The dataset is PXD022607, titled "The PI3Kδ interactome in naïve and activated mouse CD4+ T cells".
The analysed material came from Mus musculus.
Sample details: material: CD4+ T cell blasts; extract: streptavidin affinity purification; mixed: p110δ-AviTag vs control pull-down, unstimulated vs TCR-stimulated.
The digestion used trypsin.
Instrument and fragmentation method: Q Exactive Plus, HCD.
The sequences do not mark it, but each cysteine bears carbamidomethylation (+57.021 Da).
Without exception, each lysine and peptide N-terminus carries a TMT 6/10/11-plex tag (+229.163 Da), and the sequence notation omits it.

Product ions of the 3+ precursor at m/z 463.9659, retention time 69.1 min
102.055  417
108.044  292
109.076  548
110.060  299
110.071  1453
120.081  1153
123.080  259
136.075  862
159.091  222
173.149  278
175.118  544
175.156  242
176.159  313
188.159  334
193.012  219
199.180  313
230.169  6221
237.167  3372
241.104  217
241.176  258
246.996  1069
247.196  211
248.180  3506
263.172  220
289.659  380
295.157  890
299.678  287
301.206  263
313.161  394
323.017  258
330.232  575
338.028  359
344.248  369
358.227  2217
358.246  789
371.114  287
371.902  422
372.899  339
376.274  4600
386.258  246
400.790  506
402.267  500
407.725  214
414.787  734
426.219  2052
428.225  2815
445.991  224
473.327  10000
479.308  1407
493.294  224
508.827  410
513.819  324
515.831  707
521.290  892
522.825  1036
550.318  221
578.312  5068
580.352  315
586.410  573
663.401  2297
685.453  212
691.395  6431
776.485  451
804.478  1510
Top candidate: QYGLILPK (secure)
Molecular formula: C61[13C]8H114N12[15N]2O15; Calculated mass: 1388.8797 Da; Precursor error: -2.8 ppm; Explained intensity: 61%; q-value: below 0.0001; Protein match: Nuclear speckle splicing regulatory protein 1 (Nsrp1, Q5NCR9); Neutral mass: 1388.876 Da
Ion assignments:
- immonium Y, 136.075
- tag ion, 230.169
- y2++, 237.167
- a1+, 330.232
- b1+, 358.227
- y1+, 376.274
- y2+, 473.327
- a2+, 493.294
- b2+, 521.290
- a3+, 550.318
- b3+, 578.312
- y3+, 586.410
- a4+, 663.401
- b4+, 691.395
- a5+, 776.485
- b5+, 804.478